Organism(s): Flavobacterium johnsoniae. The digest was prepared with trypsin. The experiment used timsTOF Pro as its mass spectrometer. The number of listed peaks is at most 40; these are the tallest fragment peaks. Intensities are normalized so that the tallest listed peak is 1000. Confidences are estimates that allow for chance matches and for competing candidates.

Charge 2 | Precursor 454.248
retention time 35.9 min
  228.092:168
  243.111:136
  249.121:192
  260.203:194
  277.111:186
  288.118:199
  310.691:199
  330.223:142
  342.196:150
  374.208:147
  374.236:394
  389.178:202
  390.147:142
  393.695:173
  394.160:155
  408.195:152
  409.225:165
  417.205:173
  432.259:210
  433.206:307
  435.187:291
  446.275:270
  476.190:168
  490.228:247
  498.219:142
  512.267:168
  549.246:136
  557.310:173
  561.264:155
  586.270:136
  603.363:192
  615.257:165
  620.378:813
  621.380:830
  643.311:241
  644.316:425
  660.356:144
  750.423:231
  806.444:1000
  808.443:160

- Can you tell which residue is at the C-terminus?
  Lysine (K).

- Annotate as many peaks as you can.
  806.444: y7, 620.378: y5, 374.236: y3, 433.206: internal GEFV, 435.187: b4, 490.228: internal EFVN, 288.118: b3, 310.691: y5++

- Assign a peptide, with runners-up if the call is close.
  1. TGEFVNIK, high